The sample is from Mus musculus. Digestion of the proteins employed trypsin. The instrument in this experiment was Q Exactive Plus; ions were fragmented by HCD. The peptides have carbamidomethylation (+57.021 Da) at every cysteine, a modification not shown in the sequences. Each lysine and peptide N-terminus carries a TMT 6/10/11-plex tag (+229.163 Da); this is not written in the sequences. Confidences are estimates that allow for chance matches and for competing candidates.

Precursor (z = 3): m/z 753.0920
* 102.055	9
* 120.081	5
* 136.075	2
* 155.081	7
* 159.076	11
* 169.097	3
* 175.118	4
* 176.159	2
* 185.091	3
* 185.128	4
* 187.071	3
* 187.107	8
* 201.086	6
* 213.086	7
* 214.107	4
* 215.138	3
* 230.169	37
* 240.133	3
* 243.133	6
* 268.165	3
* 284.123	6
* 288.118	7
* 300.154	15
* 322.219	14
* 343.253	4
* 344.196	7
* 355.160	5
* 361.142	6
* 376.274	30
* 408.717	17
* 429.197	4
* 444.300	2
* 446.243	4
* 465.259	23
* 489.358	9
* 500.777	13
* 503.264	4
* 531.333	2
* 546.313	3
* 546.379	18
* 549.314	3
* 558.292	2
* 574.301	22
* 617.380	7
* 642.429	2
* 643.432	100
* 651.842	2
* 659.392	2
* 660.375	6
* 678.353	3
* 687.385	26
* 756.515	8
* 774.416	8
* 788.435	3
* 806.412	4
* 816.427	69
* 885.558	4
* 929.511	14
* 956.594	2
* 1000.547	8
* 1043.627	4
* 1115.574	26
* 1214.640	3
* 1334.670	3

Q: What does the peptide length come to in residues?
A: Number of residues: 18.

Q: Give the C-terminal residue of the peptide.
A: Lysine (K)

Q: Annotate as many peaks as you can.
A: 102.06 E immonium | 155.08 internal PG | 159.08 internal SA | 169.10 internal VS-H2O | 185.13 internal AL | 187.07 internal EG | 187.11 internal VS | 201.09 internal AE | 215.14 internal LE-CO | 230.17 cleaved tag | 243.13 internal LE | 268.17 internal LPG | 288.12 internal SAE | 300.15 internal LAD | 322.22 y4²⁺ | 376.27 y1 | 429.20 internal ELAD | 446.24 b2 | 489.36 y2 | 503.26 b3 | 546.38 y3 | 574.30 b4 | 643.43 y4 | 659.39 a5 | 687.39 b5 | 756.52 y5 | 788.44 a6 | 816.43 b6 | 885.56 y6 | 929.51 b7 | 956.59 y7 | 1000.55 b8 | 1043.63 y8 | 1115.57 b9 | 1214.64 b10

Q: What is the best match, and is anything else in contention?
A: SEGALELADVSAELPGLK (99%)

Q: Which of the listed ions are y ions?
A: y1, y2, y3, y4, y5, y6, y7 and y8.